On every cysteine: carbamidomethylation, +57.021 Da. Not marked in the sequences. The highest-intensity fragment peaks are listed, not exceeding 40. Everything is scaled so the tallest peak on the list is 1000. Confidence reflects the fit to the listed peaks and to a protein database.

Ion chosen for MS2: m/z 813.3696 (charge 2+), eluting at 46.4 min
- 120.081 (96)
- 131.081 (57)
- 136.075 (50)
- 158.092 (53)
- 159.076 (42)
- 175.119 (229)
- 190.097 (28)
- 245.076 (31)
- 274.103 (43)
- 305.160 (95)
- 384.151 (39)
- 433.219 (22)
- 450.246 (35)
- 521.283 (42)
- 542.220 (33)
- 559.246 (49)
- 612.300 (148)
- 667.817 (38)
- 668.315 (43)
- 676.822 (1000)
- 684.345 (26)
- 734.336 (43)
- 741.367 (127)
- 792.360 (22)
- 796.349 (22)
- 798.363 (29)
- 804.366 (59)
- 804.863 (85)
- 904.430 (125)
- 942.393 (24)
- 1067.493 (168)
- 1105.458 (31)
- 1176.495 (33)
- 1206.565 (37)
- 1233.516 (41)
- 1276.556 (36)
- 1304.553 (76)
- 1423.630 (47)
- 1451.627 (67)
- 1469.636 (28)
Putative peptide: SADERYYGYAGAFR [very strong, 99%]
Modified residues: none
Precursor mass error: -1.5 ppm
Matched intensity: 95%
Backbone bonds with an ion: 12 of 13
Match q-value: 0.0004
Neutral mass: 1624.725 Da
Termini: one end was not made by the enzyme
Order not fixed by the main ion series: S1-A2
What each peak is: 120.08: immonium F, 131.08: a(2), 136.08: immonium Y, 158.09: y(1)-17, 159.08: b(2), 175.12: y(1), 245.08: DE internal, 274.10: b(3), 305.16: y(2)-17, 433.22: y(4)-17, 450.25: y(4), 521.28: y(5), 542.22: b(5)-17, 559.25: b(5), 612.30: y(10)^2, 667.82: y(11)-18^2, 668.32: y(11)-17^2, 676.82: y(11)^2, 684.35: y(6), 734.34: y(12)^2, 741.37: y(7), 804.37: precursor-18^2, 804.86: precursor-17^2, 904.43: y(8), 942.39: b(8), 1067.49: y(9), 1105.46: b(9), 1176.50: b(10), 1206.57: y(10)-17, 1233.52: b(11), 1276.56: a(12), 1304.55: b(12), 1423.63: a(13), 1451.63: b(13)

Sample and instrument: The sample under study is from Dicentrarchus labrax. Recorded for this sample: material: blood serum. Proteins were digested with trypsin. MS used: Orbitrap Exploris 480.